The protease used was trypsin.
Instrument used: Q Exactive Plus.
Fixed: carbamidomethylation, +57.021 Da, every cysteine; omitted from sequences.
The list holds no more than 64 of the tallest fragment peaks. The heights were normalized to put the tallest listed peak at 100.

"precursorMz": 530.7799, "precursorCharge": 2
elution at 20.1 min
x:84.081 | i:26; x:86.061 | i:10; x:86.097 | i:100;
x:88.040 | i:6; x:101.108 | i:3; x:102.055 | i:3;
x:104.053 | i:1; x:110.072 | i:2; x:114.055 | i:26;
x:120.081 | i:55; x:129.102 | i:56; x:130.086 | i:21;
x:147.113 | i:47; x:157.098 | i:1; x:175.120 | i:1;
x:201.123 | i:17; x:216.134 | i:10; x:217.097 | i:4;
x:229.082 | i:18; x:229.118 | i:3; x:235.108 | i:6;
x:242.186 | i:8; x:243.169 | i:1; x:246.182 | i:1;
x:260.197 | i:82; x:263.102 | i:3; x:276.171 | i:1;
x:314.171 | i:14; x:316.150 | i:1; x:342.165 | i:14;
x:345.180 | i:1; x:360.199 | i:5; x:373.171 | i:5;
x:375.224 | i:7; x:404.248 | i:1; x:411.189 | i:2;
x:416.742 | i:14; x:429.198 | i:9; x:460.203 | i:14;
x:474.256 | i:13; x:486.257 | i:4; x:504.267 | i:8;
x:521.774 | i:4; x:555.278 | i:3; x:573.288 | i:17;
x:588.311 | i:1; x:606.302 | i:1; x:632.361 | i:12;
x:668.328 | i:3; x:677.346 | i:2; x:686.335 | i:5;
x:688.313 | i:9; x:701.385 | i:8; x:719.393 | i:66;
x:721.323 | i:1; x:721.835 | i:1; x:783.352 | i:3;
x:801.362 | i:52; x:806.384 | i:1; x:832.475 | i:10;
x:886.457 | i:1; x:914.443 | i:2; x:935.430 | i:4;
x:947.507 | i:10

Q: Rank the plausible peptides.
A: (+42.01)-ADISKEDLK (0.99)

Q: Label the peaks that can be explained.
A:
84.081 → Imm-K-NH3
86.061 → a1
86.097 → Imm-L/I
88.040 → Imm-D
101.108 → Imm-K
102.055 → Imm-E
114.055 → b1
129.102 → y1-H2O
130.086 → y1-NH3
147.113 → y1
201.123 → internal IS
216.134 → internal SK
229.082 → b2
229.118 → internal DI
242.186 → y2-H2O
243.169 → y2-NH3
260.197 → y2
314.171 → a3
316.150 → internal DIS
342.165 → b3
345.180 → internal SKE
360.199 → y6^2+
373.171 → internal KED
375.224 → y3
411.189 → b4-H2O
416.742 → y7^2+
429.198 → b4
460.203 → internal SKED
474.256 → y8^2+
486.257 → y4-H2O
504.267 → y4
521.774 → p-H2O^2+
632.361 → y5
668.328 → b6-H2O
686.335 → b6
701.385 → y6-H2O
719.393 → y6
783.352 → b7-H2O
801.362 → b7
832.475 → y7
886.457 → a8
914.443 → b8
947.507 → y8

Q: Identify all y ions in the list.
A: y1, y2, y3, y4, y5, y6, y7 and y8.

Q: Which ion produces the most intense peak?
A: The ion Imm-L/I gives the peak at m/z 86.097; it corresponds to the immonium ion of leucine or isoleucine.

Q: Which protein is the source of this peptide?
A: Upstream activation factor subunit spp27 (NEZAVI_LOCUS12681, A0A9P0HLK7), residues 2 to 10.

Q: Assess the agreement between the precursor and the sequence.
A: That is an error of +0.4 ppm, since the calculated m/z is 530.7797.